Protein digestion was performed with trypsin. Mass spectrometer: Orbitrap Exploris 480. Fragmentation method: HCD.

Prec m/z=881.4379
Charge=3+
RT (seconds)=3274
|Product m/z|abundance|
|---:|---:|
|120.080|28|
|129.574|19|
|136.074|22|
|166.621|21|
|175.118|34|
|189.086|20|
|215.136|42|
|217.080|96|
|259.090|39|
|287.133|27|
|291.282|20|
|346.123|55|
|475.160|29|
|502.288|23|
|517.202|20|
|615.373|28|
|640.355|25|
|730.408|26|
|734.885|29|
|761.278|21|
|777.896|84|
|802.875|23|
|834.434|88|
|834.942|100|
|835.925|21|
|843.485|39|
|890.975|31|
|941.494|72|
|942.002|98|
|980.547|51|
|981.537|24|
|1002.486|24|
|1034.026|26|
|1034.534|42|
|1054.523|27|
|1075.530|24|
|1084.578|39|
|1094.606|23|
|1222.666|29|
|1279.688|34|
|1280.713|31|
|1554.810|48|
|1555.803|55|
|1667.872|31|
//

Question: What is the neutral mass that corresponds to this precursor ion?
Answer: 2641.292 Da. Working: subtract the proton mass 1.00728 from the m/z, then multiply by 3.

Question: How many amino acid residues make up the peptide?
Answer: A total of 24 residues.

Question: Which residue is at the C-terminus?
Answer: Arginine (R).

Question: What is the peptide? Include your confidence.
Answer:
1) TDEETGQTIISGMGELHLDILVDR	0.99

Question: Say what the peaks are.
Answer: y1 (175.118) | a2 (189.086) | int(TI) (215.136) | b2 (217.080) | int(EE) (259.090) | int(TGQ) (287.133) | b3 (346.123) | b4 (475.160) | y4 (502.288) | y5 (615.373) | y11 2+ (640.355) | y6 (730.408) | b7 (761.278) | y14 2+ (777.896) | y15 2+ (834.434) | y15 2+ 13C (834.942) | y7 (843.485) | y16 2+ (890.975) | y17 2+ (941.494) | y17 2+ 13C (942.002) | y8 (980.547) | y19 2+ (1034.026) | y19 2+ 13C (1034.534) | y20 2+ (1084.578) | y10 (1222.666) | y11 (1279.688) | y14 (1554.810) | y14 13C (1555.803) | y15 (1667.872)

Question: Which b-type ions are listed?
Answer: b2, b3, b4 and b7.

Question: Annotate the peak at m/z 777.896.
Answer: m/z 777.896 represents y14 2+, namely the last 14 residues (SGMGELHLDILVDR), charge 2+.

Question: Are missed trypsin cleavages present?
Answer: It has none.

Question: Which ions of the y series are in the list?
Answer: y1, y4, y5, y6, y7, y8, y10, y11, y14, y15, y16, y17, y19 and y20.